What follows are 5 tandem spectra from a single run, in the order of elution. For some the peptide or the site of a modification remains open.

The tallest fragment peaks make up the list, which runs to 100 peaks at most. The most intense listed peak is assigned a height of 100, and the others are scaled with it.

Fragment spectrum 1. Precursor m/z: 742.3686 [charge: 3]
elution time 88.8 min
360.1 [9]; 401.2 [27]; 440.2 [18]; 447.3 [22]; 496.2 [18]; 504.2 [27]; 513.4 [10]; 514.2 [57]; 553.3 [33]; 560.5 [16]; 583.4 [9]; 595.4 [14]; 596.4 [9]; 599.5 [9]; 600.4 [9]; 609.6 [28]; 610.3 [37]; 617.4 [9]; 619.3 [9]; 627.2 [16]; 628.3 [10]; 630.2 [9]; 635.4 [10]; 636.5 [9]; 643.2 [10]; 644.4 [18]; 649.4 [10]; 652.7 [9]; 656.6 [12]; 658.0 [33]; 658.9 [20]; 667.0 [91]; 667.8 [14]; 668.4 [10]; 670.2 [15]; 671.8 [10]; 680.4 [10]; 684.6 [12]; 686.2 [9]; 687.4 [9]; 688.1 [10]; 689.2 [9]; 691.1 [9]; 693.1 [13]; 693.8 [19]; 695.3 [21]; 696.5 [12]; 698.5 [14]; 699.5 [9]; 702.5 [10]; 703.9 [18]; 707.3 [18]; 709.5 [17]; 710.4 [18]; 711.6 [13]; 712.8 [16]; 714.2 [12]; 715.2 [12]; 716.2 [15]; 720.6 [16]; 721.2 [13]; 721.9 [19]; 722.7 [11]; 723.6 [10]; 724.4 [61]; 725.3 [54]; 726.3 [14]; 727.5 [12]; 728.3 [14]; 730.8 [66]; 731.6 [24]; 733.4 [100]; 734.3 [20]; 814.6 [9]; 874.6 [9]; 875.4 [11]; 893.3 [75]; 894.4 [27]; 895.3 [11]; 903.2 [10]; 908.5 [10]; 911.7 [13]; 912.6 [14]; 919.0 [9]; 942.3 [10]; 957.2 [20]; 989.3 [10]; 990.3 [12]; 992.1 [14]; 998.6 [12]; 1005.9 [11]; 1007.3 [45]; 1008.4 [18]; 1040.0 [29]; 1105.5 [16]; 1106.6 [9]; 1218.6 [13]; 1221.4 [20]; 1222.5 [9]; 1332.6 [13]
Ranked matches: {"VAFHESTGYLLNPTYEQQK": "90%"}
Mods: none; Chemical formula: C101H149N25O32; Observed mass: 2224.084 Da
Peak assignments: 695.3 (y5) | 893.3 (y7) | 1007.3 (y8) | 617.4 (y10 2+) | 1105.5 (b10) | 553.3 (b10 2+) | 1218.6 (b11) | 1332.6 (b12) | 667.0 (b12 2+) | 1040.0 (b18 2+) | 514.2 (y4-H2O) | 894.4 (y7 13C) | 1008.4 (y8 13C) | 1106.6 (b10 13C)

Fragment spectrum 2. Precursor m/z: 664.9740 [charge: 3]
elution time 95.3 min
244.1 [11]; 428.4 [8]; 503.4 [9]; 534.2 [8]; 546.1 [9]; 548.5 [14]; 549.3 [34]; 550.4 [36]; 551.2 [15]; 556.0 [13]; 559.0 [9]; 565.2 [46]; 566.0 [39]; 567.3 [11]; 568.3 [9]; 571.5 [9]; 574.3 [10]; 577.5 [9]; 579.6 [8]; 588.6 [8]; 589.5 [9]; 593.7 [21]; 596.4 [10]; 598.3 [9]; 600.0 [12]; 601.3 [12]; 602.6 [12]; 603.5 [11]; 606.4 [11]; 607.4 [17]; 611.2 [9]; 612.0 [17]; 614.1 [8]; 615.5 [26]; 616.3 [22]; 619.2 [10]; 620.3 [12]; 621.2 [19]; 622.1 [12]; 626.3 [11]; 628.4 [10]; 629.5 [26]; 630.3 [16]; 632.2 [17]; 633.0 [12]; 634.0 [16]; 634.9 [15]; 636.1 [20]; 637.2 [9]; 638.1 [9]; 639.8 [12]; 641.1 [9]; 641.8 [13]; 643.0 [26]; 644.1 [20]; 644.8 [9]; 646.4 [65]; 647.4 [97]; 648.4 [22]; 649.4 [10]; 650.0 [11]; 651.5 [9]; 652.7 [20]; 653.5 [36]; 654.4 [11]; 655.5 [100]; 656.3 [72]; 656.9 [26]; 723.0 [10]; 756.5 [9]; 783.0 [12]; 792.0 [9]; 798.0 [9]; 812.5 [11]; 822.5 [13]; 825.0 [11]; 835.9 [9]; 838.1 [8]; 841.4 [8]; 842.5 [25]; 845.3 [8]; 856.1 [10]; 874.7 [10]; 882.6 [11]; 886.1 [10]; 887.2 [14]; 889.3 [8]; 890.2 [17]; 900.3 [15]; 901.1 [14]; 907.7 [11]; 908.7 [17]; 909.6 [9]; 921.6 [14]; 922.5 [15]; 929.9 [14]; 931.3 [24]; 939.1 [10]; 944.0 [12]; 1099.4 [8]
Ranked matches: no reliable match
Observed mass: 1991.900 Da

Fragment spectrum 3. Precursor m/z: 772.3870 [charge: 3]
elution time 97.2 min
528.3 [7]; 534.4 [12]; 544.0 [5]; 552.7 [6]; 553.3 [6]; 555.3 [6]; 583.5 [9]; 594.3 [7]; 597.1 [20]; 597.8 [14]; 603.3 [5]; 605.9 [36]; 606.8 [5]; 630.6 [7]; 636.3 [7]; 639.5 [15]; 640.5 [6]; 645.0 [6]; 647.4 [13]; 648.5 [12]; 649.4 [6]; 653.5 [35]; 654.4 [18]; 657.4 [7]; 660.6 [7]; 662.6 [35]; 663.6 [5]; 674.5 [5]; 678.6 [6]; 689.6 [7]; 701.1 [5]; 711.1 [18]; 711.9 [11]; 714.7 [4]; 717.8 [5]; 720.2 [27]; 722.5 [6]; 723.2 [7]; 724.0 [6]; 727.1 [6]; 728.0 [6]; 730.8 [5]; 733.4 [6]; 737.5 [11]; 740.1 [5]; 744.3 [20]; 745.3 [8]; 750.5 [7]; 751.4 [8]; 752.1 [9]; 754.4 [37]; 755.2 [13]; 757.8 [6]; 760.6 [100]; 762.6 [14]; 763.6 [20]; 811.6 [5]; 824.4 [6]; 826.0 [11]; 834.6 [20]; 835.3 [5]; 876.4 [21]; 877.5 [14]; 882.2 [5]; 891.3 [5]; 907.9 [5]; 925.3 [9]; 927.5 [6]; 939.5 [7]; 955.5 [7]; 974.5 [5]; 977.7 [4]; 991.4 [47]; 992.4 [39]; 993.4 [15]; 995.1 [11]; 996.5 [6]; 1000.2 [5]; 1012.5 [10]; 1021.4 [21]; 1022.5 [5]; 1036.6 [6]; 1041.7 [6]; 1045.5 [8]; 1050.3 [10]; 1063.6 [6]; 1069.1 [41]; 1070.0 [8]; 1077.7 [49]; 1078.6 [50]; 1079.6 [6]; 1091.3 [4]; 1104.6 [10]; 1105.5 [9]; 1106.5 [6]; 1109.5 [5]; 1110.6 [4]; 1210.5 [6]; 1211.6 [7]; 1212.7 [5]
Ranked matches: no peptide assigned
Observed mass: 2314.139 Da

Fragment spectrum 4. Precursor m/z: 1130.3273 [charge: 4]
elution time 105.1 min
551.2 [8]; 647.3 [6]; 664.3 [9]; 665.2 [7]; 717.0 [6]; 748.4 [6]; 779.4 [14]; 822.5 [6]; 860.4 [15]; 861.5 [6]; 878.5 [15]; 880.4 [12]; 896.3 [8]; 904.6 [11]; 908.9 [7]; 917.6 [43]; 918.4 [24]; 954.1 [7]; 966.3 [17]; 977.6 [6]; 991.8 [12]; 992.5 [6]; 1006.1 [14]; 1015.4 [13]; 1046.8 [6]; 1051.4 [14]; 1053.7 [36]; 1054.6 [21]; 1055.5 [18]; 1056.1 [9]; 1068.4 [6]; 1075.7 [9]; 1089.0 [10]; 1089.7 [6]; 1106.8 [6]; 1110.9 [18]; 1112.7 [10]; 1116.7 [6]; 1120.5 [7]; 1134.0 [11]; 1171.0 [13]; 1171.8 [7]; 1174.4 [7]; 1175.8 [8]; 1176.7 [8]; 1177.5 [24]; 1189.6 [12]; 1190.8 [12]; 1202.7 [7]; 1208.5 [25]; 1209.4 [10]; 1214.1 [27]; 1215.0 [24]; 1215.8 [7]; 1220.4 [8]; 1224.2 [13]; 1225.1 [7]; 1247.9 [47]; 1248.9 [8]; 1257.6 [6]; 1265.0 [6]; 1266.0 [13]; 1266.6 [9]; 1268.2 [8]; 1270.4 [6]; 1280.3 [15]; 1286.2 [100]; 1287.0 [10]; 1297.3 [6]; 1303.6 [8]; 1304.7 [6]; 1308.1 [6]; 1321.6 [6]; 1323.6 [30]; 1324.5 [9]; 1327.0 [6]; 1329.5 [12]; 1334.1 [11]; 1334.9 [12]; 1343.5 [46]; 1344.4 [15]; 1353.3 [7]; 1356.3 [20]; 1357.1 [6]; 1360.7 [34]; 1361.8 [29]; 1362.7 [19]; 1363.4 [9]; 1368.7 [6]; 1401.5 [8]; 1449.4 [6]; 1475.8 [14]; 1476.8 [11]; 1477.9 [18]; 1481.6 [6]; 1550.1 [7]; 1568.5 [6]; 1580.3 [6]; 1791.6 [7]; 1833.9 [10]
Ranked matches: no confident match
Observed mass: 4517.280 Da

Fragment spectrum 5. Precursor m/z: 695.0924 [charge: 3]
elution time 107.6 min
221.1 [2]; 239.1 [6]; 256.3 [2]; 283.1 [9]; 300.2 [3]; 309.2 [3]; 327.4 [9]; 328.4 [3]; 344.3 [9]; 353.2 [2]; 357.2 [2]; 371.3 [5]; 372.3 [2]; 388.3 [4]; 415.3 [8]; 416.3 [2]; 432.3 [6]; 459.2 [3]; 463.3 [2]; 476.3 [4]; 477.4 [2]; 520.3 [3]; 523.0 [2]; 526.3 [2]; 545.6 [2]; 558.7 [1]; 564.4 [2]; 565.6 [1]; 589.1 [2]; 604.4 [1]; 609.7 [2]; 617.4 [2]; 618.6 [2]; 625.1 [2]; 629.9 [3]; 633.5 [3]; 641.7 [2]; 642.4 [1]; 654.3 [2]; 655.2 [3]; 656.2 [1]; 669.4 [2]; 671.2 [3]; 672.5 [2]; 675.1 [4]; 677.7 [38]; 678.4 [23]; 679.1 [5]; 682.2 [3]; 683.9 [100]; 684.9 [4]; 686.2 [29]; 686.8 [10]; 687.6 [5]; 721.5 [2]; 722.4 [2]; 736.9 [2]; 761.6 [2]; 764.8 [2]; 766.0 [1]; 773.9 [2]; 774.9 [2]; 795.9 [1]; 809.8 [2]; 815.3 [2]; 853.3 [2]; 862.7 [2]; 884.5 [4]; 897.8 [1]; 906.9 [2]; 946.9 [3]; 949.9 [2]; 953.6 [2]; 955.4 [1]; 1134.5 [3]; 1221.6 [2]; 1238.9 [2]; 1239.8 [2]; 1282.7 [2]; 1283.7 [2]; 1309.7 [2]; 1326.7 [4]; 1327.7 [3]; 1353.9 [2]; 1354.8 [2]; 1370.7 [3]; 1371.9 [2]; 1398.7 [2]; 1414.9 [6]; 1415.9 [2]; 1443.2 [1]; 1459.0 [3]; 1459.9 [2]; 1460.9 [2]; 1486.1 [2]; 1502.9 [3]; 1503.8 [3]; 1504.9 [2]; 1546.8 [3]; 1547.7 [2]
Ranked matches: unassigned
Observed mass: 2082.255 Da

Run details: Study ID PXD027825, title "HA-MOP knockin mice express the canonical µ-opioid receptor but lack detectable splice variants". Species sampled: Mus musculus. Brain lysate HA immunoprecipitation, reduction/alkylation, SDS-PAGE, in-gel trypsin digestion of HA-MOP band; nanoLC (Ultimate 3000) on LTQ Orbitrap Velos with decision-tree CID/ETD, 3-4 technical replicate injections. Recorded for this sample: material: brain HA immunoprecipitate, HA-MOP gel band; genotype: HA-MOP knock-in (HA-tagged Oprm1); treatment: saline; extract: anti-HA immunoprecipitation, in-gel tryptic digest. The digestion used trypsin. Which instrument and fragmentation? LTQ Orbitrap Velos and CID. Fragments were measured at unit resolution, so match them within 0.5 m/z.